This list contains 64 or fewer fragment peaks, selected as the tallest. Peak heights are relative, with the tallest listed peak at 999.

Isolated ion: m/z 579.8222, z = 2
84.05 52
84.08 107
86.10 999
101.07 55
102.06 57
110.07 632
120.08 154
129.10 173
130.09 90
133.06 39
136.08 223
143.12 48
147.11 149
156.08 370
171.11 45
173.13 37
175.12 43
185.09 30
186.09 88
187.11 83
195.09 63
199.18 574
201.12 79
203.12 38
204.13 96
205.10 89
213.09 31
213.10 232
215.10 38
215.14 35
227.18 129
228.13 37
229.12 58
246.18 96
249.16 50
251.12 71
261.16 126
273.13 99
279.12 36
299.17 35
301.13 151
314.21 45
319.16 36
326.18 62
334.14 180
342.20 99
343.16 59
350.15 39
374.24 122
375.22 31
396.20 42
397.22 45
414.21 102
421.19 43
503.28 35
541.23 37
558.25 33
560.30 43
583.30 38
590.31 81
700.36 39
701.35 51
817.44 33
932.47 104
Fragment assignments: y1 +K (147.11) | y2 +G (204.13) | y3 +G (261.16) | y4 +L (374.24) | y5 +E (503.28) | y6 +S (590.31) | y8 +VQ (817.44) | y9 +D (932.47) | b2 +LI (227.18) | b3 +D (342.20) | y1-H2O (129.10) | y1-NH3 (130.09) | y2-NH3 (187.11) | y7-H2O (700.36) | y7-NH3 (701.35) | a2 (199.18) | a3 (314.21) | int LG-CO (143.12) | int LG (171.11) | int ID-CO (201.12) | int DV (215.10) | int VQ (228.13) | int ID (229.12) | int DVQ (343.16) | imm(E-H2O) (84.05) | imm(K-NH3) (84.08) | imm(L/I) (86.10) | imm(Q) (101.07) | imm(E) (102.06)
Best hit: LIDVQSELGGK 0.99
Modifications: none
Chemical formula: C50H87N13O18
Precursor error: +0.6 ppm
Cleavages seen: 8 of 10
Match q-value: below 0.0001
Source protein: Ferredoxin--NADP reductase (SAV2372, Q99RQ5)

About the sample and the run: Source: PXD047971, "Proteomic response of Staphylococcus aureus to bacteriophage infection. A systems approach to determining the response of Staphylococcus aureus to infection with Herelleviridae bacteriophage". The sample was sourced from Staphylococcus aureus. Experimental condition: strain: SA191REV (sequence type 239); material: cells; medium: LB. The sample was digested using trypsin. Acquired on Q Exactive HF.